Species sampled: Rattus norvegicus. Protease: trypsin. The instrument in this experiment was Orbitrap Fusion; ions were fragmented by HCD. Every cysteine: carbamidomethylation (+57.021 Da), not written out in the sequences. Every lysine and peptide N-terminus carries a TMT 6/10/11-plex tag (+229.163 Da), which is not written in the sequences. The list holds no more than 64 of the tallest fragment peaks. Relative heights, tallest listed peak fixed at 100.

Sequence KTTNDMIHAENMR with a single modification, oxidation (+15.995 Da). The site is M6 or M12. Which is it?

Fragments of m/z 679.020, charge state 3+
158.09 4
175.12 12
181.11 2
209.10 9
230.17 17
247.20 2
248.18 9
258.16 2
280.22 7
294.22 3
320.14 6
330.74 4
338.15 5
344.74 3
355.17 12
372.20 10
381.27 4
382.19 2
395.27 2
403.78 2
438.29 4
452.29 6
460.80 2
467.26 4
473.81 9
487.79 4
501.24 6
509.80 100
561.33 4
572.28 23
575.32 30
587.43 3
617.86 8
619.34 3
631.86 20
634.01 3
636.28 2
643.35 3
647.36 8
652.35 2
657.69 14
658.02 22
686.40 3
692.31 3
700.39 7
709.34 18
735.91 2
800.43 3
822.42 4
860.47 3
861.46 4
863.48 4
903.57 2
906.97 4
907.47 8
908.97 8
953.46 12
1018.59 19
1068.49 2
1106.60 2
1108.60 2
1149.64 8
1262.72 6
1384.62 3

M12 bears the modification, and the peptide is KTTNDMIHAENM[Oxidation]R. The observation of b6^2+ at 575.32, b7^2+ at 631.86 and b6 at 1149.64 is consistent with M12 and inconsistent with M6.

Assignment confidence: 99%
Ion assignments: {"509.80": "b5^2+", "575.32": "b6^2+", "572.28": "y5-64", "658.02": "precursor-64^3+ isotope", "631.86": "b7^2+", "1018.59": "b5", "709.34": "y6-64", "230.17": "cleaved tag", "657.69": "precursor-64^3+", "175.12": "y1", "953.46": "y8-64", "372.20": "y3-64", "209.10": "internal HA", "1149.64": "b6", "700.39": "b8^2+", "452.29": "b4^2+", "1262.72": "b7", "501.24": "y4-64", "320.14": "internal HAE-18", "338.15": "internal HAE", "822.42": "y7-64", "158.09": "y1-17", "587.43": "b1", "344.74": "b2^2+", "800.43": "b10^2+", "1384.62": "y12-64", "294.22": "b1^2+", "1068.49": "y9-64", "735.91": "b9^2+", "181.11": "internal HA-28", "636.28": "y5", "258.16": "y2-64", "395.27": "b3^2+", "382.19": "internal MIH", "903.57": "b4"}